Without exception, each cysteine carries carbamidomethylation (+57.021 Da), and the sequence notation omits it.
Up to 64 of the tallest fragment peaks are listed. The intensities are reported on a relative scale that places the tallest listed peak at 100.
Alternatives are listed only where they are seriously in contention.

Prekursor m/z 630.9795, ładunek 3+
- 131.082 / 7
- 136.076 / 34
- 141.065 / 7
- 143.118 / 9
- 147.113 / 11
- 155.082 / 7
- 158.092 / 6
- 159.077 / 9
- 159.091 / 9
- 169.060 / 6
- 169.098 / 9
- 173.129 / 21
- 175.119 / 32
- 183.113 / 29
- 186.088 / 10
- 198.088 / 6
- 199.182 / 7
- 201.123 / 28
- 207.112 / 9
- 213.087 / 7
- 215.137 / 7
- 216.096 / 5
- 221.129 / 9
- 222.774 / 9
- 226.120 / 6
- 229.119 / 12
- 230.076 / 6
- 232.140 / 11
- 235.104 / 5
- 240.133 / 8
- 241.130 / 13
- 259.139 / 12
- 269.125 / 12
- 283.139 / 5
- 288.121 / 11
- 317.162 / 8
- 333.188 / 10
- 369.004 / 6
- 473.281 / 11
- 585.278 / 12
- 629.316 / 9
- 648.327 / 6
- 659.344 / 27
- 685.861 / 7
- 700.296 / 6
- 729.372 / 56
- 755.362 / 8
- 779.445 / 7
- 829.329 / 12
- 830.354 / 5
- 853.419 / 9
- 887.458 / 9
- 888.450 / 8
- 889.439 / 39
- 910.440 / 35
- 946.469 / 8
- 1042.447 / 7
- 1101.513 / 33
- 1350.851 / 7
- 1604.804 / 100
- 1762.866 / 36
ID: AGGTFSIRPDTEGEQLGR
Match probability: 99%
Modifications: none | Formula: C79H127N25O29 | Precursor mass error: -3.4 ppm | Matched intensity: 66% | Cleavages seen: 14 of 17
Matched peaks:
175.119 → y_1
232.140 → y_2
473.281 → y_4
659.344 → y_6
889.439 → y_8
1101.513 → y_10
629.316 → y_11++
685.861 → y_12++
729.372 → y_13++
1604.804 → y_14
853.419 → y_15++
1762.866 → y_16
910.440 → y_17++
186.088 → b_3
887.458 → b_9
269.125 → b_4-H2O
158.092 → a_3
131.082 → internal GT-CO
141.065 → internal GT-H2O
159.077 → internal GT
173.129 → internal SI-CO
183.113 → internal SI-H2O
198.088 → internal GGT-H2O
201.123 → internal SI
213.087 → internal PD
216.096 → internal GGT
288.121 → internal TEG

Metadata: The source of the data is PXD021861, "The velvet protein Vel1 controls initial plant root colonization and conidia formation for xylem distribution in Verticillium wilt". The sample under study is from Verticillium dahliae JR2. Experimental condition: strain: JR2; material: mycelium; medium: potato dextrose medium; time: 72 h growth; extract: GFP-Trap affinity pull-down. For digestion, trypsin was used. Which instrument? Q Exactive HF. The peak lists were processed by MaxQuant, which moves fragments of known charge to their 1+ m/z.